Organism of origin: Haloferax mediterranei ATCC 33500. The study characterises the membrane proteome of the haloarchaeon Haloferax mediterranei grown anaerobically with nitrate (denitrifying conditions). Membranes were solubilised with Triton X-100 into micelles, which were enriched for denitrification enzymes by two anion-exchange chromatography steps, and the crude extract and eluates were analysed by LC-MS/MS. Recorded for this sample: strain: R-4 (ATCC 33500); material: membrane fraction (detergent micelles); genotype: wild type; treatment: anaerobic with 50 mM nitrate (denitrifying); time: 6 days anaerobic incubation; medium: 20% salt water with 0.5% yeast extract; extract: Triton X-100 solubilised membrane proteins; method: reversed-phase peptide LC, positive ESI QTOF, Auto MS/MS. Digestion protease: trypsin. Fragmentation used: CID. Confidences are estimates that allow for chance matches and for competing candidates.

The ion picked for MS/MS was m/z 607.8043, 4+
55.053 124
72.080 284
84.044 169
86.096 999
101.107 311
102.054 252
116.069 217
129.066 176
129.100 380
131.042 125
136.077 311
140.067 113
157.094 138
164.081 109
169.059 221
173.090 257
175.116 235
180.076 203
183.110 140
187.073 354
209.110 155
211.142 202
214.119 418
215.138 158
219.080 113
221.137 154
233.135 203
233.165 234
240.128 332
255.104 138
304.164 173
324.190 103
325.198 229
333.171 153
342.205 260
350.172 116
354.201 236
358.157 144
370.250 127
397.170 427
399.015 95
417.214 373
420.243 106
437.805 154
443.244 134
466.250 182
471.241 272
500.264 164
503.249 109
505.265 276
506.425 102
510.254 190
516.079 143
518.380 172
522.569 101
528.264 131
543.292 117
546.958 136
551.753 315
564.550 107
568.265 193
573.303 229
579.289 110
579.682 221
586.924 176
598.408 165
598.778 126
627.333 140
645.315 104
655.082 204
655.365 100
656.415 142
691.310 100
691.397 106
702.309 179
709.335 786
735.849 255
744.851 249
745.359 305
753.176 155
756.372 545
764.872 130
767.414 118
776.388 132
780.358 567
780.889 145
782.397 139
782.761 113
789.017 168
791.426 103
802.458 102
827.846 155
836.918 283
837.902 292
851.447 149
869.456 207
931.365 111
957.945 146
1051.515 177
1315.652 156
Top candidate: EGVELVELAASLDRDEEGVGQGR (probable)
Modifications: none; Chemical formula: C100H166N30O40; Monoisotopic mass: 2427.1878 Da; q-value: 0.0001; From protein: Adhesin (znuA, I3R775); Organism: Haloferax mediterranei; Order not fixed by the main ion series: E1-G2, V3-L5, S11-D13, R14-E17, G18-V19, G20-G22
Explained peaks: V immonium 72.080; E-H2O immonium 84.044; L/I immonium 86.096; a1 102.054; b2-H2O 169.059; y1 175.116; b2 187.073; y4^2+ 209.110; internal-GVG 214.119; b4-H2O 397.170; y4 417.214; internal-ELVE 471.241; b5-H2O 510.254; b5 528.264; y10^2+ 551.753; y6 573.303; b6 627.333; y13^2+ 709.335; y14-H2O^2+ 735.849; y14^2+ 744.851; b7 756.372; y15^2+ 780.358; y16^2+ 836.918; b8-H2O 851.447; b8 869.456